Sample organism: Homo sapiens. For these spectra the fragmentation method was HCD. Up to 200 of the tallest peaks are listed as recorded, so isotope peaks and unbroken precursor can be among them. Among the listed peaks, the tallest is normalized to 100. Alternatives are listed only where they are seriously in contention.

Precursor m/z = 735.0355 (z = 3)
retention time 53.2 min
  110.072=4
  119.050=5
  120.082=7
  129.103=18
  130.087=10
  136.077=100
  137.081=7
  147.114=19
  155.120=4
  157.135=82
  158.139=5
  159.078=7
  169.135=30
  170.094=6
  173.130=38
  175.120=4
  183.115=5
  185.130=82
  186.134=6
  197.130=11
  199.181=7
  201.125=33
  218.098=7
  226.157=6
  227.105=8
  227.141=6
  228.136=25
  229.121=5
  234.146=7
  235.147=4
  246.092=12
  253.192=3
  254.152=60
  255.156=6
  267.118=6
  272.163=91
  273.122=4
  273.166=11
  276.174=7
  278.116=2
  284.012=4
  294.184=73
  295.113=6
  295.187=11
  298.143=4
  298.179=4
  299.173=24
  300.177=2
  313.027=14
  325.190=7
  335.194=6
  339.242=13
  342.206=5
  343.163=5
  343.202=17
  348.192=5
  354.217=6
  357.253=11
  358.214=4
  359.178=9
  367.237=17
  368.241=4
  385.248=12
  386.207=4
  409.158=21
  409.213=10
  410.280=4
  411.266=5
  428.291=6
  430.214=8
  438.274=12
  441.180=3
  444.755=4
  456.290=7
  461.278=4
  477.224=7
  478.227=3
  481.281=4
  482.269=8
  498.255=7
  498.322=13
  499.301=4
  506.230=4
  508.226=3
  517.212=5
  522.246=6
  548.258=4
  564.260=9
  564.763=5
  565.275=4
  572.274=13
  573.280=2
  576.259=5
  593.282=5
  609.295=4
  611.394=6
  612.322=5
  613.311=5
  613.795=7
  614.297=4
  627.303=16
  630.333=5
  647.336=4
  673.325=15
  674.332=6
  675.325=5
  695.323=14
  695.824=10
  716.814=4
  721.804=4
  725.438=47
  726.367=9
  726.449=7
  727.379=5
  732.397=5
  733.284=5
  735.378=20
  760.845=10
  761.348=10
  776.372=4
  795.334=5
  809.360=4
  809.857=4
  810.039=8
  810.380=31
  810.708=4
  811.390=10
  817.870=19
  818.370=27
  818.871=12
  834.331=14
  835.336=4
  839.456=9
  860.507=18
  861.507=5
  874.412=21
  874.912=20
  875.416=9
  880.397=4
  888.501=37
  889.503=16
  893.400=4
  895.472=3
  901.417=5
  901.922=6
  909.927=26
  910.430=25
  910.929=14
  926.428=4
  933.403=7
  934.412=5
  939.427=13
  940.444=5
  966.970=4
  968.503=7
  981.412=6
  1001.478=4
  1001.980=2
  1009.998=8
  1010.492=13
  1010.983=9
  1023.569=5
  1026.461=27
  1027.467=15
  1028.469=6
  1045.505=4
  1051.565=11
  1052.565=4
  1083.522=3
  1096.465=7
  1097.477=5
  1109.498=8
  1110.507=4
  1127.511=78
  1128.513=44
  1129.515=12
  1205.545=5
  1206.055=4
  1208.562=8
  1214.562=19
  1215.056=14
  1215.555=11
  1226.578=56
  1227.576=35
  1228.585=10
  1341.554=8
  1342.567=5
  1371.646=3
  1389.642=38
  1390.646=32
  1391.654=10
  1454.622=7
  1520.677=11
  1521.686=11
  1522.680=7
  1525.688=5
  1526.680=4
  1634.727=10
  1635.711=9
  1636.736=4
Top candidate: LASLALNMYVTSEHTYDFK, 99%
Mods: none
Precursor mass error: +8.1 ppm
Matched intensity: 70%
Backbone bonds with an ion: 18 of 18
Taxon: Homo sapiens
Precursor neutral mass: 2202.085 Da
Peaks accounted for: 110.072: imm. H, 120.082: imm. F, 129.103: y1-H2O, 130.087: y1-NH3, 136.077: imm. Y, 137.081: imm. Y iso1, 147.114: y1, 157.135: a2, 158.139: a2 iso1, 159.078: int AS, 173.130: int SL-CO, 183.115: int SL-H2O, 185.130: b2, 186.134: b2 iso1, 201.125: int SL, 218.098: int NM-CO, 228.136: int LN, 246.092: int NM, 254.152: b3-H2O, 255.156: b3-H2O iso1, 267.118: int MY-CO, 272.163: b3, 273.166: b3 iso1, 276.174: y2-H2O, 294.184: y2, 295.113: int MY, 295.187: y2 iso1, 299.173: int ALN, 300.177: int ALN iso1, 343.202: int ASLA, 357.253: a4, 359.178: int LNM, 367.237: b4-H2O, 368.241: b4-H2O iso1, 385.248: b4, 409.158: int NMY, 409.213: y3, 428.291: a5, 430.214: int ALNM, 438.274: b5-H2O, 456.290: b5, 508.226: int NMYV, 517.212: int HTYD, 522.246: int LNMY, 564.260: y9++, 564.763: y9++ iso1, 572.274: y4, 573.280: y4 iso1, 613.795: y10++, 614.297: y10++ iso1, 673.325: y5, 674.332: y5 iso1, 695.323: y11++, 695.824: y11++ iso1, 760.845: y12++, 761.348: y12++ iso1, 809.360: y13-NH3++, 809.857: y13-NH3++ iso1, 810.380: y6, 811.390: y6 iso1, 817.870: y13++, 818.370: y13++ iso1, 818.871: y13++ iso2, 874.412: y14++, 874.912: y14++ iso1, 875.416: y14++ iso2, 901.417: y15-NH3++, 901.922: y15-NH3++ iso1, 909.927: y15++, 910.430: y15++ iso1, 910.929: y15++ iso2, 939.427: y7, 1001.478: y17-NH3++, 1001.980: y17-NH3++ iso1, 1009.998: y17++, 1010.492: y17++ iso1, 1026.461: y8, 1027.467: y8 iso1, 1028.469: y8 iso2, 1045.505: y18++, 1109.498: y9-H2O, 1110.507: y9-H2O iso1, 1127.511: y9, 1128.513: y9 iso1, 1129.515: y9 iso2, 1208.562: y10-H2O, 1226.578: y10, 1227.576: y10 iso1, 1228.585: y10 iso2, 1389.642: y11, 1390.646: y11 iso1, 1391.654: y11 iso2, 1520.677: y12, 1521.686: y12 iso1, 1522.680: y12 iso2, 1634.727: y13